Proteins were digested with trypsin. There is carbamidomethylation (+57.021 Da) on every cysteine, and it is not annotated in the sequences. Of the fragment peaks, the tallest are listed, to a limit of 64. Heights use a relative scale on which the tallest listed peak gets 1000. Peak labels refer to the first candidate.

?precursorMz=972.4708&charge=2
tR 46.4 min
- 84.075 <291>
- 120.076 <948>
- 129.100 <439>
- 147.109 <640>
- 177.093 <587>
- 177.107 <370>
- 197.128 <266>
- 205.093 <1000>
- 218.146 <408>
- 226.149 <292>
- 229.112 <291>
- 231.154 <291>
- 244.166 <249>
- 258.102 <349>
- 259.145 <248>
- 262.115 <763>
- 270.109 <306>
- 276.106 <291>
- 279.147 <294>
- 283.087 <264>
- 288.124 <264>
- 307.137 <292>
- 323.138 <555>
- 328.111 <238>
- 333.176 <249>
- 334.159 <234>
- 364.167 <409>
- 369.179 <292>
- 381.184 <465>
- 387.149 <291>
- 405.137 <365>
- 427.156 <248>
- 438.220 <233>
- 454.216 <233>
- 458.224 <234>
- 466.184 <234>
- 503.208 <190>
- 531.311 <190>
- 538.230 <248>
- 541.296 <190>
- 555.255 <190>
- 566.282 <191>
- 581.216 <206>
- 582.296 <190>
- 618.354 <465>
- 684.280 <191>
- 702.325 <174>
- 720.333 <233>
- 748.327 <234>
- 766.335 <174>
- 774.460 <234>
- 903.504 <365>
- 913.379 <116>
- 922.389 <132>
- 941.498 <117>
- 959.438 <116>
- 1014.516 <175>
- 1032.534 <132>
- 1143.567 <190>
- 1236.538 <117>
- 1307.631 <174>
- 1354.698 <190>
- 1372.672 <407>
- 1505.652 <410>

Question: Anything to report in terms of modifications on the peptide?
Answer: Yes, it has oxidation on M7.

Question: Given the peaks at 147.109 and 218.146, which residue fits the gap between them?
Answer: The gap amounts to 71.037; the matching residue is alanine (A) at residue mass 71.037.

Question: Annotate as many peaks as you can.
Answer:
147.109	y1 +K
218.146	y2 +A
531.311	y5 +EAI
618.354	y6 +S
774.460	y8 +GV
903.504	y9 +E
1032.534	y10 +E
1307.631	y12 +M(ox)Q
205.093	b2 +GF
262.115	b3 +G
129.100	y1-H2O
1014.516	y10-H2O
1143.567	y11-NH3
1372.672	y13-CH4SO
720.333	b7-CH4SO
766.335	b7-H2O
177.107	a2
270.109	internal SEA-H2O
288.124	internal SEA
387.149	internal QEE

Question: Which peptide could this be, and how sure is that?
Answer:
* GFGFVEM(ox)QEEGVSEAIAK	very high